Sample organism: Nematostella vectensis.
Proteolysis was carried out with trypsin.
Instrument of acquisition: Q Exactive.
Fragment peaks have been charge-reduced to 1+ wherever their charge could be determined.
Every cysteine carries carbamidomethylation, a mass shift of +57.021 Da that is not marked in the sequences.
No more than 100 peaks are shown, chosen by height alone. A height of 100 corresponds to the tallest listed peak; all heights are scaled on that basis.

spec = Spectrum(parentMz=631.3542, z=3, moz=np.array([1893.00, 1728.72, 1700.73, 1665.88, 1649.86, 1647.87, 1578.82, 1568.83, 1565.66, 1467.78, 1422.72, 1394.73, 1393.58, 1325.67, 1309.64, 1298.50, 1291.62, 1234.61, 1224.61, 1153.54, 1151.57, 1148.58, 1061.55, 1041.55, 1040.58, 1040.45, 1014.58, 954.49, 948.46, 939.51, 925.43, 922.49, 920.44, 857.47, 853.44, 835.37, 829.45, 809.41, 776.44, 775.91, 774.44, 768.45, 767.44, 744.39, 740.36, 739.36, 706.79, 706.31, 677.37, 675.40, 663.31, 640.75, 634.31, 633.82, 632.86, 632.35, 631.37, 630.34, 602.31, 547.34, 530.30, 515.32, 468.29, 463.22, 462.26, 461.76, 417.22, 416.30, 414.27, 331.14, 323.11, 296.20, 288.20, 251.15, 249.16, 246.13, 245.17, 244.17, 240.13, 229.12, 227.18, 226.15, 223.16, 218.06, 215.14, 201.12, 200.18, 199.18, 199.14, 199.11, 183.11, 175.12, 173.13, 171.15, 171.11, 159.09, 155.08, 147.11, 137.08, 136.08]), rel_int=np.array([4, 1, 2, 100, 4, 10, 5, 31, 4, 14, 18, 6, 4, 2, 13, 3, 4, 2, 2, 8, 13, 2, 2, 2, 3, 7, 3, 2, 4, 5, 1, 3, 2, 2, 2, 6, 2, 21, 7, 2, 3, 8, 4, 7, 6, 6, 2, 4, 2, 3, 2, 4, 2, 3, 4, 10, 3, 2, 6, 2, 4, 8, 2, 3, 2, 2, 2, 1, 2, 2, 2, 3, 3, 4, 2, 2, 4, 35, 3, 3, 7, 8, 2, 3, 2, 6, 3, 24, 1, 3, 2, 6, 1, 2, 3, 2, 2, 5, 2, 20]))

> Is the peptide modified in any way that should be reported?
Negative.

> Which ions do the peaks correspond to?
y1 +K	147.11
y2 +P	244.17
y4 +GL	414.27
y5 +T	515.32
y7 +ND	744.39
y8 +I	857.47
y13	1467.78
y14 +T	1568.83
y15 +P	1665.88
b2 +LL	227.18
y2-H2O	226.15
y5-H2O 2+	249.16
y9-H2O	954.49
y14-H2O 2+	775.91
y15-H2O	1647.87
a2	199.18
GL internal	171.11
PT internal	199.11
DI-CO internal	201.12
TI internal	215.14
DI internal	229.12
PTIR internal	468.29
a2 13C	200.18
y2 13C	245.17

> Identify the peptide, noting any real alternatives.
  LLPTIRPEDINDTGLPK (prob. 99%)

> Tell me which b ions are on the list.
b2.

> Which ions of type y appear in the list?
y1, y2, y4, y5, y7, y8, y13, y14 and y15.

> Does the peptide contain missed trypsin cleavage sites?
The peptide contains none.